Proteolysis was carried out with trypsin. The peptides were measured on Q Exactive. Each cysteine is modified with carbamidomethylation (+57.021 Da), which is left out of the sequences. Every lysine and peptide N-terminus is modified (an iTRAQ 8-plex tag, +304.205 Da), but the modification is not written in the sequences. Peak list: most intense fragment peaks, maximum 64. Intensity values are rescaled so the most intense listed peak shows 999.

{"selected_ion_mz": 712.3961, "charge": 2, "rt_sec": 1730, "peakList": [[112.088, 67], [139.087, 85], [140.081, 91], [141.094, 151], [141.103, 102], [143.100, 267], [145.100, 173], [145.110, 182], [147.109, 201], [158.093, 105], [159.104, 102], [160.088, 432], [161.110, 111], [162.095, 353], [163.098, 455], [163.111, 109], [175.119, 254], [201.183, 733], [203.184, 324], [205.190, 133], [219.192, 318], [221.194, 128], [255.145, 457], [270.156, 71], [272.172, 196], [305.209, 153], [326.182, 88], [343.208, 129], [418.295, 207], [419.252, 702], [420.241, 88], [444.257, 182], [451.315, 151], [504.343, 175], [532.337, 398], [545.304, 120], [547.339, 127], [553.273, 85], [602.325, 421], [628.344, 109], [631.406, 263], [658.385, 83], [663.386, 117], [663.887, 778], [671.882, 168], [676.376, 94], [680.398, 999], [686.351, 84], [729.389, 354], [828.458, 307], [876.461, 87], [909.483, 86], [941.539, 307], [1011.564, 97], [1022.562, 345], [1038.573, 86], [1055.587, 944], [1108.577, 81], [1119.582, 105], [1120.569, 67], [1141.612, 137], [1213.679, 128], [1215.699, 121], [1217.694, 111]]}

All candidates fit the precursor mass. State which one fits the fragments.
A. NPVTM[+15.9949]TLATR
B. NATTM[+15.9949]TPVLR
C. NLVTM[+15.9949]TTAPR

NLVTM[+15.9949]TTAPR (C).

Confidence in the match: 99%
Peaks accounted for: 175.119 (y1), 272.172 (y2), 343.208 (y3), 444.257 (y4), 545.304 (y5), 419.252 (b1), 532.337 (b2), 631.406 (b3), 158.093 (y1-NH3), 255.145 (y2-NH3), 326.182 (y3-NH3), 628.344 (y6-CH4SO), 729.389 (y7-CH4SO), 828.458 (y8-CH4SO), 941.539 (y9-CH4SO), 504.343 (a2), 680.398 (p-CH4SO^2+), 112.088 (imm(R-NH3))